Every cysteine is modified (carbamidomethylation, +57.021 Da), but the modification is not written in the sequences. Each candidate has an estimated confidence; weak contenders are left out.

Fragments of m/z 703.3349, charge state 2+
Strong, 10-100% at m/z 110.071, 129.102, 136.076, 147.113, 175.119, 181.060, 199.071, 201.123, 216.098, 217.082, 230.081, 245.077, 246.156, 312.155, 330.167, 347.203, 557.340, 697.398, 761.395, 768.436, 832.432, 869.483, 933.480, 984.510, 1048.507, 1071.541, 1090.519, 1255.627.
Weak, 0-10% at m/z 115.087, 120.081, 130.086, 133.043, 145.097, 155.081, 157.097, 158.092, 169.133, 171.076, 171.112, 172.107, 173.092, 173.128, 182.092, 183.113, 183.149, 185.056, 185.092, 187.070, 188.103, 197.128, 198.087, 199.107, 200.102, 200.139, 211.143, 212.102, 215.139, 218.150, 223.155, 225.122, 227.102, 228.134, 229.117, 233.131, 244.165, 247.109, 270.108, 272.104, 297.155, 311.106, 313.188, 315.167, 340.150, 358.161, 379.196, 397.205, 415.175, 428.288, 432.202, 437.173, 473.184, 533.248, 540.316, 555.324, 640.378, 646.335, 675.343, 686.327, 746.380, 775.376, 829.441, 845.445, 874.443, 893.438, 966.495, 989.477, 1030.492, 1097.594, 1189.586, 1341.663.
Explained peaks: {"y1": 175.119, "y2": 246.156, "y3": 347.203, "y5": 557.340, "y7": 761.395, "y8": 832.432, "y9": 933.480, "y10": 1048.507, "b2": 245.077, "b3": 358.161, "b4": 473.184, "y1-NH3": 158.092, "y5-NH3": 540.316, "y6-CH4SO": 640.378, "y7-CH4SO": 697.398, "y8-CH4SO": 768.436, "y9-CH4SO": 869.483, "y10-CH4SO": 984.510, "y10-H2O": 1030.492, "y11-CH4SO": 1097.594, "b3-H2O": 340.150, "a2": 217.082, "a3": 330.167}
Top hit: DELDTAGM[Oxidation]PLTAR
Conf.: 99%
Lower-ranked matches: none found
Elemental formula: C57H96N16O23S | Theoretical neutral mass: 1404.6555 Da | Error: -0.2 ppm | Matched intensity: 54% | Backbone bonds with an ion: 9 of 12 | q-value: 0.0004 | Order taken from the database: D1-E2, G7-M8, P9-L10

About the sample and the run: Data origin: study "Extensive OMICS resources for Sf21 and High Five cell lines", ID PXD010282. The study's record names Spodoptera frugiperda and Trichoplusia ni. Experimental condition: strain: Sf21; material: cells; extract: tryptic peptides, high pH reversed-phase prefractionated; method: MaxQuant Andromeda peak list, HCD FTMS. Digestion was done with trypsin. Fragments with a clear isotope pattern were recalculated as singly charged ions.